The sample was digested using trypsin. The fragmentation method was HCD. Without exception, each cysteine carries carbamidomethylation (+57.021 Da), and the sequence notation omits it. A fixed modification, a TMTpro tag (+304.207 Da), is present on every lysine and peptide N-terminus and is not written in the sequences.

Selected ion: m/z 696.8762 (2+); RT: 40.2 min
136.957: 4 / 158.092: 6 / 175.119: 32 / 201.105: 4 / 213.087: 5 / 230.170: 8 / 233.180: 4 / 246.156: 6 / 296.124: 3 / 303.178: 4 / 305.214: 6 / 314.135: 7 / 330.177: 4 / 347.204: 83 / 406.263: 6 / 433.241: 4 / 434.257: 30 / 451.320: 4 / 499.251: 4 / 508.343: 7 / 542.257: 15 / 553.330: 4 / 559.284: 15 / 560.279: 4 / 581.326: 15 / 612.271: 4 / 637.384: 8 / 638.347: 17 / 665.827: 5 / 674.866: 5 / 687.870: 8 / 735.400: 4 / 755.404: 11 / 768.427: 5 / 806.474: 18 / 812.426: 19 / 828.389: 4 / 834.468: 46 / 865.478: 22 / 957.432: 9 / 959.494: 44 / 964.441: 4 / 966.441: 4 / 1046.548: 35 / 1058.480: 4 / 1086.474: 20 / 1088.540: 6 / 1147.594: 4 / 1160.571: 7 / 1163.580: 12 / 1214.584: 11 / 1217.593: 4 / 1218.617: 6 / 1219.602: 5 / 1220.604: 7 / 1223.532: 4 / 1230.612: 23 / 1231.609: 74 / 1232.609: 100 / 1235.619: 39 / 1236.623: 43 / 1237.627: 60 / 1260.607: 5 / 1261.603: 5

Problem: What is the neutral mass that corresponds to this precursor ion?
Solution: The value is 1391.738 Da, the product of (m/z − 1.00728) and 2.

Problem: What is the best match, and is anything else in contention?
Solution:
1) EFGPVPDTAR	99%

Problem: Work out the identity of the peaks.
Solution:
mz,ion
347.204,y3
834.468,b5
959.494,y9
1046.548,b7
175.119,y1
434.257,b1
812.426,y8
806.474,a5
638.347,b3
559.284,y5
542.257,y5-NH3
581.326,b2
755.404,y7
687.870,p-H2O++
314.135,int(PDT)
158.092,y1-NH3
406.263,a1
305.214,whole tag
246.156,y2
213.087,int(PD)
735.400,b4
330.177,y3-NH3
1147.594,b8
553.330,a2
296.124,int(PDT-H2O)

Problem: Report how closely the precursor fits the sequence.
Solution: Calc. m/z 696.8758, error +0.6 ppm.

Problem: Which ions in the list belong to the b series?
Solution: b1, b2, b3, b4, b5, b7 and b8.

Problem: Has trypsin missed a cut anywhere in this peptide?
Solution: None present.